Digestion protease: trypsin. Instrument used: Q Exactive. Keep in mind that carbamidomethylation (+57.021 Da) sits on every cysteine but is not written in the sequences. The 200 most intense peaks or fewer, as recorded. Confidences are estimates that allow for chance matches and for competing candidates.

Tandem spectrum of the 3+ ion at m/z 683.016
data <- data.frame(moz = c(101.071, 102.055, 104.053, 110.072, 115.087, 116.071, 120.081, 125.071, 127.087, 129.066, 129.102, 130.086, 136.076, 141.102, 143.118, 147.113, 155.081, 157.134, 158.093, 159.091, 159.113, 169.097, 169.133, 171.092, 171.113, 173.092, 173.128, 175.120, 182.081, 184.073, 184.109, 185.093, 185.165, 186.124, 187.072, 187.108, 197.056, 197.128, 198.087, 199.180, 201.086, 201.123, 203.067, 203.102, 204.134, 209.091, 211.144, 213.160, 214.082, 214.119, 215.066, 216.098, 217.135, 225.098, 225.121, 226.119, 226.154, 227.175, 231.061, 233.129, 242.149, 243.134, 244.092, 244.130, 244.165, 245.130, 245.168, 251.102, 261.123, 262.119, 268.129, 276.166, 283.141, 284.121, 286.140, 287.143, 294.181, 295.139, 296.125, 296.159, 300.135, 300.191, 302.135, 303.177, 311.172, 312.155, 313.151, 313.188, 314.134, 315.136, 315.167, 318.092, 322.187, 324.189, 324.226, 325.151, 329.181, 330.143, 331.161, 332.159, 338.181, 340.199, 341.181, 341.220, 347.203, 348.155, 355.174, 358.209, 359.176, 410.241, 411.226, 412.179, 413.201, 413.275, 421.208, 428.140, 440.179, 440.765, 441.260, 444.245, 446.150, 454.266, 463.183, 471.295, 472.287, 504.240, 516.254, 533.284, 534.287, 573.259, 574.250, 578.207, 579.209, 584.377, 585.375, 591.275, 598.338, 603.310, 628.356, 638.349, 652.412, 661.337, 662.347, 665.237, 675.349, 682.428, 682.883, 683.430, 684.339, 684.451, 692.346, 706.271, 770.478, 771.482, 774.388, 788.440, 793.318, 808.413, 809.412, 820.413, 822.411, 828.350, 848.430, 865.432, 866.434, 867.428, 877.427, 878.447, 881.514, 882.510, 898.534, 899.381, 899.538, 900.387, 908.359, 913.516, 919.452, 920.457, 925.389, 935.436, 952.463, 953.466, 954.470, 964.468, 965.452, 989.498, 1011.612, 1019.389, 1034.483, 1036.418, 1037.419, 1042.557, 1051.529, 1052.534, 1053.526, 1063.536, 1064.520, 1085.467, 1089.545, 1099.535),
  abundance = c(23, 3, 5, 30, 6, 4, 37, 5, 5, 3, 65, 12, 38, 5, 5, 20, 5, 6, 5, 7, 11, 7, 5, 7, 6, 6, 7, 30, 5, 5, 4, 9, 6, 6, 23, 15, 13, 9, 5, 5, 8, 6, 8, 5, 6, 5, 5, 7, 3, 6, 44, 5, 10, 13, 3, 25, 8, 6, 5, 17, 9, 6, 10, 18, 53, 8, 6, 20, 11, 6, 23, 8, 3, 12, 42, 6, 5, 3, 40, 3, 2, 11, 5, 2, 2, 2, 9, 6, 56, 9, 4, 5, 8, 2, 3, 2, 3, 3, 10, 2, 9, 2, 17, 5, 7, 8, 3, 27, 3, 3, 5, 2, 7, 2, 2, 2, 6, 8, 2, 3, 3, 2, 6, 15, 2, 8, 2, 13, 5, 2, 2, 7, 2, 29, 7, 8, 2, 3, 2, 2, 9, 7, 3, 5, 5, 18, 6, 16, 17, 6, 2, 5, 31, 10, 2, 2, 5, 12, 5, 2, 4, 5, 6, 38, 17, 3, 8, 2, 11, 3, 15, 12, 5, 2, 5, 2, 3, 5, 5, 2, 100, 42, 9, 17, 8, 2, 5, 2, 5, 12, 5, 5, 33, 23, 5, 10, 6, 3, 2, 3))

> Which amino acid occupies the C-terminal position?
Lysine, K.

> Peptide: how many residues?
18 residues long.

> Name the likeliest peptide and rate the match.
{"DKSPYSDDQLQSVLLNPK": "very high"}

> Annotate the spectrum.
147.113 y1, 244.165 y2, 358.209 y3, 471.295 y4, 584.377 y5, 770.478 y7, 898.534 y8, 1011.612 y9, 244.130 b2, 331.161 b3, 591.275 b5, 908.359 b8, 1036.418 b9, 129.102 y1-H2O, 130.086 y1-NH3, 226.154 y2-H2O, 340.199 y3-H2O, 341.181 y3-NH3, 171.092 y3-NH3²⁺, 454.266 y4-NH3, 881.514 y8-NH3, 440.765 y8-H2O²⁺, 441.260 y8-NH3²⁺, 226.119 b2-H2O, 313.151 b3-H2O, 314.134 b3-NH3, 573.259 b5-H2O, 574.250 b5-NH3, 1019.389 b9-NH3, 300.191 SVL internal, 311.172 LQS-H2O internal, 313.188 KSP internal, 315.167 QSV internal, 318.092 SDD internal, 329.181 LQS internal, 330.143 SPY-H2O internal, 341.220 LLN internal, 348.155 SPY internal, 413.275 SVLL internal, 446.150 SDDQ internal, 463.183 PYSD internal, 578.207 PYSDD internal, 706.271 PYSDDQ internal, 101.071 Imm-Q, 136.076 Imm-Y, 245.168 y2 isotope, 315.136 b3-NH3 isotope, 579.209 PYSDD internal isotope, 585.375 y5 isotope, 771.482 y7 isotope, 882.510 y8-NH3 isotope, 899.538 y8 isotope, 1037.419 b9 isotope

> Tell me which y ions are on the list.
y1, y2, y3, y4, y5, y7, y8 and y9.

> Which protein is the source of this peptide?
Fatty acid synthase subunit alpha (cel-1, V5IMT9), residues 1674 to 1691.